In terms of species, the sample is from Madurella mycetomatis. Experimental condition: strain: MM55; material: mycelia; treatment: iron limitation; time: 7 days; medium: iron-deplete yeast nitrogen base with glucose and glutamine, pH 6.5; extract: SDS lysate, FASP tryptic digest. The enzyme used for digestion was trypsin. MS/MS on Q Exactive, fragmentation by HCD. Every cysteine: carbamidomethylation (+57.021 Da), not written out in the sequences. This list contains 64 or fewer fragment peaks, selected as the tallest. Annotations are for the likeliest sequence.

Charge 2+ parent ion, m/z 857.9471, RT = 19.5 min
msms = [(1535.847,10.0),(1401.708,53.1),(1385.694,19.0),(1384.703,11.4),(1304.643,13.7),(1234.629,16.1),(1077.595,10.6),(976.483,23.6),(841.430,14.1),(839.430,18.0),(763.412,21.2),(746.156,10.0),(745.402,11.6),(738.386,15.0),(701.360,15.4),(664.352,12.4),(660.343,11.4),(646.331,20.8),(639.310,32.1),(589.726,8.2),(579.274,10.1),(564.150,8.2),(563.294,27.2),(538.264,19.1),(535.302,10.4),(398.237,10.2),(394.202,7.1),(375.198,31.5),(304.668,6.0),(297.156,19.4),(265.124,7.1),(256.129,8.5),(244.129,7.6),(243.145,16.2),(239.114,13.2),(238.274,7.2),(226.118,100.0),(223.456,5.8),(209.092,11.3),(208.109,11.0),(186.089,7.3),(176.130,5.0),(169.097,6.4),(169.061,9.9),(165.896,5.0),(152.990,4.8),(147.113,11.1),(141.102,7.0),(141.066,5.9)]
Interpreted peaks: 147.113 [y1 +K], 375.198 [y4 +GGN], 538.264 [y5 +Y], 639.310 [y6 +T], 738.386 [y7 +V], 839.430 [y8 +T], 976.483 [y9 +H], 1304.643 [y13], 1401.708 [y14 +P], 701.360 [y14^2], 186.089 [b2 +AN], 243.145 [y2-18], 244.129 [y2-17], 1384.703 [y14-17], 169.061 [b2-17], 297.156 [b3-17], 394.202 [b4-17], 256.129 [internal PAS], 563.294 [internal PASGLH]
Candidates, best first:
  ANKPASGLHTVTYGGNK | 0.99
Modifications: none | Molecular formula: C74H119N23O24 | Share of listed intensity explained: 46% | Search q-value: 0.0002 | Protein match: Ribosomal eL28/Mak16 domain-containing protein (MMYC01_208763, A0A175VNZ2) | Position in protein: 73-89 | Taxon: Madurella mycetomatis | Observed mass: 1713.880 Da | Specificity: one end was not made by the enzyme